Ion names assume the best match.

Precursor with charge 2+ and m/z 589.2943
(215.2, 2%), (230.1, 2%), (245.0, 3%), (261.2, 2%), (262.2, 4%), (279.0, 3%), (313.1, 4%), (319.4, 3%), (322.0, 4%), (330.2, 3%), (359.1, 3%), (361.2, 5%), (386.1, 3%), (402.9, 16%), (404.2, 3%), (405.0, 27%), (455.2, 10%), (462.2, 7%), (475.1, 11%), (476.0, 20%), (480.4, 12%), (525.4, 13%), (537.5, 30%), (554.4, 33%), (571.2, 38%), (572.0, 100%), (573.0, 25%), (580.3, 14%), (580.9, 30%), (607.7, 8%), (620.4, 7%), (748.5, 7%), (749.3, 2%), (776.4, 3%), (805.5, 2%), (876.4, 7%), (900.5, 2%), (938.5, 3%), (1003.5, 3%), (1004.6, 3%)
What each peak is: 262.2 y2; 361.2 y3; 620.4 y5; 748.5 y6; 876.4 y7; 1003.5 b9; 480.4 y8-18^2; 580.3 precursor-18^2; 749.3 y6 13C
Proposed peptide: ISTQQSD(cam)VSR
Match confidence: 35%
Precursor neutral mass: 1176.574 Da

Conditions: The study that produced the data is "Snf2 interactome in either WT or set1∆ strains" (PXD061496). The sample was obtained from Saccharomyces cerevisiae. Recorded for this sample: material: Snf2-GFP affinity purification; extract: GFP nanobody pull-down, in-gel trypsin digest. Digestion of the proteins employed trypsin. Instrument = Orbitrap Fusion. Low-resolution MS/MS; allow 0.5 m/z on fragment masses.